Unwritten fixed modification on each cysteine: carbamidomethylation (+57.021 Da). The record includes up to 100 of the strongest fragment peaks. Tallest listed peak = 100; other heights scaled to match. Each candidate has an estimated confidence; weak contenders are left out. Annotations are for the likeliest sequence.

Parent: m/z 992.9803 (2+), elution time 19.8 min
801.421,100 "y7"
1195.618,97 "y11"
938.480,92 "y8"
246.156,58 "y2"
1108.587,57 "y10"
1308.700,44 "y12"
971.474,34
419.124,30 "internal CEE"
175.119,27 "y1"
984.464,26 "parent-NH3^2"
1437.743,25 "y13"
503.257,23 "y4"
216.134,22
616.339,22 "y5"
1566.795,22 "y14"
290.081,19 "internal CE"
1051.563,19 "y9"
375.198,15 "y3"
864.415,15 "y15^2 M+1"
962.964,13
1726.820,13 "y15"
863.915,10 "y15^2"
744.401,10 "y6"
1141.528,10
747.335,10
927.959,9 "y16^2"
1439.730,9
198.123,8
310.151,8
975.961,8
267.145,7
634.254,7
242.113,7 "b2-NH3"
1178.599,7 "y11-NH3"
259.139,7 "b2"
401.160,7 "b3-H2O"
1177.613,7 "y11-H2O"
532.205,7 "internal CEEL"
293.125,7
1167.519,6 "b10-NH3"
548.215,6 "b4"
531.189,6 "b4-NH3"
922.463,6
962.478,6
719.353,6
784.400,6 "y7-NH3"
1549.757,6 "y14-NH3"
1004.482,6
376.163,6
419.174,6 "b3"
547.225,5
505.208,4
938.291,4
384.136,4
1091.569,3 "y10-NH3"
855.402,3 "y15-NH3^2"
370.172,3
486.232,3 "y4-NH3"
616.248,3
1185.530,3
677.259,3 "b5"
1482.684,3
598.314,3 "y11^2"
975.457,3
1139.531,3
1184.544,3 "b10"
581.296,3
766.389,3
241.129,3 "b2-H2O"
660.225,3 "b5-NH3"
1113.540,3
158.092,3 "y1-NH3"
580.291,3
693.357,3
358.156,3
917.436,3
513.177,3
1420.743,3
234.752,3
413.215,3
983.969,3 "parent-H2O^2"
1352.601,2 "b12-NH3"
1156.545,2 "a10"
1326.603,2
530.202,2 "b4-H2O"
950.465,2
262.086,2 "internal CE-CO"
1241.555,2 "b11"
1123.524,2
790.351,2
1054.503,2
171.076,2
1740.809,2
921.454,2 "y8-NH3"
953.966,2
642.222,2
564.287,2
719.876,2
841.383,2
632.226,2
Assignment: (+43.01)-SKCEELSGLHGQLQEAR
Chance of being right: 99%
PTMs: carbamylation on the N-terminus
Backbone bonds with an ion: 16 of 16
Source protein: Ribosome-binding protein 1 (RRBP1, Q9P2E9)
Species: Homo sapiens
Residues the ladder does not order: none

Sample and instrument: Organism of origin: Homo sapiens. Experimental condition: material: lung tissue; clinical group: lung squamous cell carcinoma tumor; method: label-free LC-MS/MS, Q Exactive, basic reversed-phase fractionation; fraction: bRPLC fraction 08. The proteins underwent trypsin digestion. Dissociation method: HCD.